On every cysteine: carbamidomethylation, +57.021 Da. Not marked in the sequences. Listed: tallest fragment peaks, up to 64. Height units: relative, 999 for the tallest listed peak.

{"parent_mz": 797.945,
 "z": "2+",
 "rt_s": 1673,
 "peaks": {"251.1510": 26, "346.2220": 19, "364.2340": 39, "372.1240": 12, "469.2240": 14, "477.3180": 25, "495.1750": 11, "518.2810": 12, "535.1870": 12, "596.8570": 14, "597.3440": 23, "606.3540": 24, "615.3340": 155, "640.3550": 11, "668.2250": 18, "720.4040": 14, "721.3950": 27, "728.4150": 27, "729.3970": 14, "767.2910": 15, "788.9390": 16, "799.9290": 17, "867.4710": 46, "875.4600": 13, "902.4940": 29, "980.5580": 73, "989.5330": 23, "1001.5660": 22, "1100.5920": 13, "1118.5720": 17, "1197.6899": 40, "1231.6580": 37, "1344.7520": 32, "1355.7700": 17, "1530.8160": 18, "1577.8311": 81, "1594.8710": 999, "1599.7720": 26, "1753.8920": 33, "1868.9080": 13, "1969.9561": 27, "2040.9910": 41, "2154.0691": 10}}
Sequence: HLIIENFIPLEEK, near certain, 99%
Elemental formula: C75H119N17O21
Theoretical neutral mass: 1593.8766 Da
Bond coverage: 8 of 12
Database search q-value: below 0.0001
Protein match: Kinesin-like protein KIF3B (Kif3b, Q61771)
Residues: 584-596
Taxon: Mus musculus
Residues whose order the peaks leave open: H1-L2, L10-K13
Annotated peaks: 615.3340 y5, 980.5580 b8, 867.4710 b7, 364.2340 b3, 1231.6580 y10, 1344.7520 y11, 728.4150 y6, 251.1510 b2, 477.3180 b4, 606.3540 b5, 989.5330 y8, 346.2220 b3-H2O, 1118.5720 y9, 788.9390 parent-H2O++, 720.4040 b6, 518.2810 y4

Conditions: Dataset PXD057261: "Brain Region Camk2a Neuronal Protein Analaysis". Organism: Mus musculus. Brain tissue sonicated in urea/SDS lysis buffer, lipid and nucleic acid removal, pre-clearing, enrichment of azide-labelled proteins on DBCO agarose beads, digestion, desalting; nanoElute C18 25 cm, 32 min gradient, timsTOF Pro DDA-PASEF. Cleaved with trypsin. Acquisition instrument: timsTOF Pro.